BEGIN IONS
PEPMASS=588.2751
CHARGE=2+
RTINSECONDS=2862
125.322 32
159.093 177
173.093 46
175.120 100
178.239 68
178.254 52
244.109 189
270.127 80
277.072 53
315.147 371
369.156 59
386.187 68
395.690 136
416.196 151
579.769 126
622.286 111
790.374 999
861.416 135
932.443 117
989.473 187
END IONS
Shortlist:
1. WGAAPASGTSDR: 99%
PTMs: none
Formula: C49H74N16O18
Theoretical neutral mass: 1174.5367 Da
Precursor error: -0.9 ppm
Share of listed intensity explained: 83%
Backbone bonds with an ion: 6 of 11
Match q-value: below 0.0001
Source protein: SAP domain-containing ribonucleoprotein (ccar-1, A0A0S4XR43)
Residues: 193-204
Stretches of unproven order: P5-A6, S7-D11
Ions assigned: Imm-W = 159.093 | y_1 = 175.120 | b_2 = 244.109 | b_3 = 315.147 | b_4 = 386.187 | y_8²⁺ = 395.690 | prec-NH3²⁺ = 579.769 | y_6 = 622.286 | y_8 = 790.374 | y_9 = 861.416 | y_10 = 932.443 | y_11 = 989.473

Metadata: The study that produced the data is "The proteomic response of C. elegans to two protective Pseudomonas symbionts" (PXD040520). Sample source (organism): Caenorhabditis elegans. Experimental condition: material: whole body; genotype: wild type; treatment: Pseudomonas lurida MYb11; time: 12 h post L4 (young adult); medium: peptone-free medium plates. Proteins were cut into peptides with trypsin. Acquisition details: instrument Orbitrap Fusion Lumos, fragmentation HCD.